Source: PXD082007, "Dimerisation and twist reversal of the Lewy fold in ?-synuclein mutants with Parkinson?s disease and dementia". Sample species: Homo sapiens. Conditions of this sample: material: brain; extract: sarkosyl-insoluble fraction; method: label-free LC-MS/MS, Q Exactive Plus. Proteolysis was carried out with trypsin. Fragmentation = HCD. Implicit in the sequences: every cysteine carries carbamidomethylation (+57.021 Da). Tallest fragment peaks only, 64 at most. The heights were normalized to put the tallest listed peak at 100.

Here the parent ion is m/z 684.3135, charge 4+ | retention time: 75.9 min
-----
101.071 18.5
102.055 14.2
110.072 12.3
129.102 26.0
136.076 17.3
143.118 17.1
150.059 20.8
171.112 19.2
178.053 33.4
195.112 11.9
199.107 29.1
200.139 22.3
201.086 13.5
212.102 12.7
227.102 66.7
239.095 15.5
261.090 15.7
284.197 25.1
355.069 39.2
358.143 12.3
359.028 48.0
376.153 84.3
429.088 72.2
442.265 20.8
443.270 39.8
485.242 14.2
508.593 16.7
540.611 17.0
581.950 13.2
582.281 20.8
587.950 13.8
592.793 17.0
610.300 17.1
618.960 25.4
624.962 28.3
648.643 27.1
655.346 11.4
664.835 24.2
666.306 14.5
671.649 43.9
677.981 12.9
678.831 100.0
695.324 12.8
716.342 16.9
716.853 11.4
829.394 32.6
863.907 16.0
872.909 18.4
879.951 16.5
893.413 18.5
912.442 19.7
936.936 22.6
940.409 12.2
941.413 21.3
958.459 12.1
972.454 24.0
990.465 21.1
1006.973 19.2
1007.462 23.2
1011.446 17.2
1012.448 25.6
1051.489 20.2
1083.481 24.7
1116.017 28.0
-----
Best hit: QRTNFHQRFESPESQASAEQPEM
Estimated confidence: high, 90%
Runners-up: none
Mods: none | Mass error: +1.7 ppm | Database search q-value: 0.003 | Protein match: Vacuolar protein sorting-associated protein 26A (VPS26A, O75436) | Species: Homo sapiens | Precursor neutral mass: 2733.225 Da
Annotated peaks: y3+ = 376.153; b13++ = 829.394; b15+++ = 624.962; b19++ = 1116.017; b16+++ = 648.643; b16++ = 972.454; b17-NH3++ = 1007.462; b15++ = 936.936; b14+++ = 582.281; y1+ = 150.059; b18++ = 1051.489; b7+ = 912.442; b17-H2O++ = 1006.973; a1+ = 101.071; b14++ = 872.909; b11++ = 716.342; b14-H2O++ = 863.907; y2-H2O+ = 261.090; imm E = 102.055; y3-H2O+ = 358.143; imm H = 110.072